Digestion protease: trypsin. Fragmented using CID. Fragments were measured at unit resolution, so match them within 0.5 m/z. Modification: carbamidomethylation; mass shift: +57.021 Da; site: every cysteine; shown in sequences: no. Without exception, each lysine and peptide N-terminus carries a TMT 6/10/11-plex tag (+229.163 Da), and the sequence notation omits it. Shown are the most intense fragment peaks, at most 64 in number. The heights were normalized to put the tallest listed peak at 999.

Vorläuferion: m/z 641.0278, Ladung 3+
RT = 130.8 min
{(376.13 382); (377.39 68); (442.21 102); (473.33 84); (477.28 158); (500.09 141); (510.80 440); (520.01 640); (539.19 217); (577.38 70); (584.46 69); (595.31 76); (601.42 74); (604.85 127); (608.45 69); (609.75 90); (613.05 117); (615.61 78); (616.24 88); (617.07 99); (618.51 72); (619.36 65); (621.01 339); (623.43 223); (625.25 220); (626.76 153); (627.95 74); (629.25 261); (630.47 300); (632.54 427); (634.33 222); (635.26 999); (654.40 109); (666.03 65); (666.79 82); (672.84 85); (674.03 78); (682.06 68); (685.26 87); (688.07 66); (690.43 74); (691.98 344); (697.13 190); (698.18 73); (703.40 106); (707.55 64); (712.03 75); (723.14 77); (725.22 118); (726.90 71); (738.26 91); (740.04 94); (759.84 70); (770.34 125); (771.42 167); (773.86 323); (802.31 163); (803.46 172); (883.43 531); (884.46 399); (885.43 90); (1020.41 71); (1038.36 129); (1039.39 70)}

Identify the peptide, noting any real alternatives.
LQGIEIPEGTDYK, probability 0.98

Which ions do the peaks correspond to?
precursor-H2O^3 635.26
y7^2 520.01
b6 883.43
y1 376.13
b11^2 691.98
b12^2 773.86
b10^2 634.33
b10-H2O^2 625.25
y2 539.19
y10^2 697.13
a3 500.09
y7 1038.36
b5 770.34
y3 654.40
b6^2 442.21
y4-NH3 738.26
y7-H2O 1020.41
y7+i 1039.39

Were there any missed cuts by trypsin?
Missed cleavages: none.